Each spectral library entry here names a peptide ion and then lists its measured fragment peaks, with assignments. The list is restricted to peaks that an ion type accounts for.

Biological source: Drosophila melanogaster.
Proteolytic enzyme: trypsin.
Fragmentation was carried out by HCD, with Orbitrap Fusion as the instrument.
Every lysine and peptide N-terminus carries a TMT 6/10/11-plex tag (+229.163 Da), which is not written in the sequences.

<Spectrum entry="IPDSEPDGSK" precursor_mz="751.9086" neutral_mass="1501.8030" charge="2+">
<productMz>213.087 230.170 300.119 315.259 343.254 376.275 429.161 463.307 520.329 555.333 635.356 641.241 642.365 732.409 743.413 771.408 861.451 948.483 983.487 1063.510 1142.552 1160.562</productMz>
<I>46 999 40 504 533 122 56 47 484 164 36 24 31 494 54 85 32 203 68 42 43 459</I>
<ion>"internal-PD" "intact tag" "internal-PDS" "a1+" "b1+" "y1+" "internal-PDSE" "y2+" "y3+" "b3+" "y4+" "internal-PDSEPD" "b4+" "y5+" "a5+" "b5+" "y6+" "y7+" "b7+" "y8+" "y9-H2O+" "y9+"</ion>
</Spectrum>
Confidence in the match: 0.99

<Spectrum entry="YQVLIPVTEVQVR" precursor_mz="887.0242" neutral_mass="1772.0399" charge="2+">
<productMz>158.092 169.133 175.119 197.128 228.134 230.170 231.097 257.160 280.165 298.175 365.237 393.232 427.217 493.296 501.313 521.290 526.286 592.364 620.359 654.344 705.448 731.403 733.443 818.532 846.526 910.497 927.523 1040.607 1153.690 1252.758 1363.793 1380.816</productMz>
<I>56 53 241 62 77 724 54 51 84 74 225 414 162 134 247 745 102 225 692 117 83 48 953 66 731 88 999 246 364 214 56 200</I>
<ion>"y1-NH3+" "internal-PV-CO" "y1+" "internal-PV" "internal-QV" "intact tag" "internal-TE" "y2-NH3+" "internal-PVT-H2O" "internal-PVT" "a1+" "b1+" "internal-PVTE" "a2+" "y4+" "b2+" "internal-PVTEV" "a3+" "b3+" "internal-PVTEVQ" "a4+" "y6+" "b4+" "a5+" "b5+" "y8-NH3+" "y8+" "y9+" "y10+" "y11+" "y12-NH3+" "y12+"</ion>
</Spectrum>
Confidence in the match: 0.99

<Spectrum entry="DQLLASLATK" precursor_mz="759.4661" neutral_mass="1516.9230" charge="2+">
<productMz>230.170 345.196 376.275 445.260 473.255 477.322 548.359 558.344 586.339 661.443 671.427 699.422 742.465 748.475 750.462 750.960 770.459 819.512 829.497 839.481 857.491 932.596 942.580 952.565 970.575 1041.612 1045.680 1142.660 1156.713 1173.738</productMz>
<I>920 696 509 256 913 515 559 439 999 279 180 854 53 579 131 146 636 717 73 185 507 447 80 232 234 262 171 96 53 132</I>
<ion>"intact tag" "b1+" "y1+" "a2+" "b2+" "y2+" "y3+" "a3+" "b3+" "y4+" "a4+" "b4+" "a5+" "y5+" "p-H2O++" "p-NH3++" "b5+" "y6+" "a6+" "b6-H2O+" "b6+" "y7+" "a7+" "b7-H2O+" "b7+" "b8+" "y8+" "b9+" "y9-NH3+" "y9+"</ion>
</Spectrum>
Confidence in the match: 0.99

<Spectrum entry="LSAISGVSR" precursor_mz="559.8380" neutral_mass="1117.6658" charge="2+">
<productMz>158.092 175.119 230.170 245.124 315.258 343.253 430.285 473.327 501.322 505.272 550.834 614.406 618.356 689.392 701.438 740.449 758.459 776.425 829.533 857.528</productMz>
<I>81 245 999 157 294 340 108 65 245 61 202 170 57 78 117 79 395 350 61 126</I>
<ion>"y1-NH3+" "y1+" "intact tag" "y2-NH3+" "a1+" "b1+" "b2+" "a3+" "b3+" "y5+" "p-H2O++" "b4+" "y6+" "y7+" "b5+" "b6-H2O+" "b6+" "y8+" "a7+" "b7+"</ion>
</Spectrum>
Confidence in the match: 0.99